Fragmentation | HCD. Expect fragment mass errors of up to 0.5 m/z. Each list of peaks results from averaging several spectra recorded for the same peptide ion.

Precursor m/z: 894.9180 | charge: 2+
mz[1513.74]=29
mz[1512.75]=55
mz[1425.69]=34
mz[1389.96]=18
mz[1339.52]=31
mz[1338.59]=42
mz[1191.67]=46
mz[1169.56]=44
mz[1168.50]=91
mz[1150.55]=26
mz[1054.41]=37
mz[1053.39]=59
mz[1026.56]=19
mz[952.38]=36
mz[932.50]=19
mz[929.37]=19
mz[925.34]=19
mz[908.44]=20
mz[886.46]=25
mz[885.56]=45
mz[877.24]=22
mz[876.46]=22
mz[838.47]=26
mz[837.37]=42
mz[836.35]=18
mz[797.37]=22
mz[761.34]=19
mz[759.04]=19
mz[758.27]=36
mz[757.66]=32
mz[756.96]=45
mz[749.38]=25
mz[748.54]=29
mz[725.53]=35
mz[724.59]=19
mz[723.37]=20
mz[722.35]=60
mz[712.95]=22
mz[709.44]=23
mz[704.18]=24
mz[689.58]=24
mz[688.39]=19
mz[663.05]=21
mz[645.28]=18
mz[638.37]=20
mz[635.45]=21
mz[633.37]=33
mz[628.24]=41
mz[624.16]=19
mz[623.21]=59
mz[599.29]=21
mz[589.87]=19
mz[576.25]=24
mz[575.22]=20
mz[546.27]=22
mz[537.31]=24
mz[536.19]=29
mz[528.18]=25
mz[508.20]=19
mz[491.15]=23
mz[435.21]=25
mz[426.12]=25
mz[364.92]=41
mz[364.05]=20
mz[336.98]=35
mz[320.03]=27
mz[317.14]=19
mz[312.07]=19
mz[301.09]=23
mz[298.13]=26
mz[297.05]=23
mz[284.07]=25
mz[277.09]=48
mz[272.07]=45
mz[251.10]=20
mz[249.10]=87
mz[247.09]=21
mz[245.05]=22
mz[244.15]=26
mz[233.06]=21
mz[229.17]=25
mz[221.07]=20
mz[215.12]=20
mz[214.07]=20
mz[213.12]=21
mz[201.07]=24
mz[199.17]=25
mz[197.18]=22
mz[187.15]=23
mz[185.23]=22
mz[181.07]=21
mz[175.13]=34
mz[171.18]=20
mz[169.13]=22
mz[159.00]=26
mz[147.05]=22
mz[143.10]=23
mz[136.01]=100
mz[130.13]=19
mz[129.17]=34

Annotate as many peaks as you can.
[(136.01, "immonium Y"), (175.13, "y1"), (249.10, "a2"), (272.07, "y2"), (277.09, "b2"), (364.05, "b3"), (435.21, "y3"), (508.20, "b5"), (536.19, "y4"), (623.21, "y5"), (624.16, "y5 13C"), (722.35, "y6"), (723.37, "y6 13C"), (756.96, "y14++"), (837.37, "y7 or b8"), (885.56, "precursor-H2O++"), (952.38, "y8"), (1053.39, "y9"), (1054.41, "y9 13C"), (1168.50, "y10"), (1169.56, "y10 13C"), (1338.59, "y12"), (1339.52, "y12 13C"), (1425.69, "y13"), (1512.75, "y14"), (1513.74, "y14 13C")]

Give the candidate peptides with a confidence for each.
IYSSGLDTDDVSTYPR
Est. probability: 99%